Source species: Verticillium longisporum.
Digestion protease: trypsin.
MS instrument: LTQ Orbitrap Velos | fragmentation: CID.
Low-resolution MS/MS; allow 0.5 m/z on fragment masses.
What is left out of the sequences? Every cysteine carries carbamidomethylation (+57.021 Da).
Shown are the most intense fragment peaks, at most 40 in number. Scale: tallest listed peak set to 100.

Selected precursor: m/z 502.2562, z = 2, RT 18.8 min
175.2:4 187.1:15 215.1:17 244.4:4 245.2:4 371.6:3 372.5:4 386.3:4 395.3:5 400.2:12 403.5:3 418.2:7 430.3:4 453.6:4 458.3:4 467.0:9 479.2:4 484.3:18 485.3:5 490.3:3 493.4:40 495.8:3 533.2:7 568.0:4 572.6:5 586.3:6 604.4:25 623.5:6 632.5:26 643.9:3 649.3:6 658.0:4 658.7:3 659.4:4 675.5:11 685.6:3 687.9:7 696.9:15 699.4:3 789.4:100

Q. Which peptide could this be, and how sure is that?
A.
* TLNAADVGDK 99%

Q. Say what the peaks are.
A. [(789.4, "y8"), (493.4, "precursor-H2O^2"), (604.4, "y6"), (215.1, "b2"), (187.1, "a2"), (400.2, "b4"), (675.5, "y7"), (418.2, "y4"), (533.2, "y5"), (395.3, "y8^2"), (245.2, "y2-NH3")]

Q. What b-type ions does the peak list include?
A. b2 and b4.

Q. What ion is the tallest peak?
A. The identity of the m/z 789.4 peak is y8: the last 8 residues (NAADVGDK), charge 1+.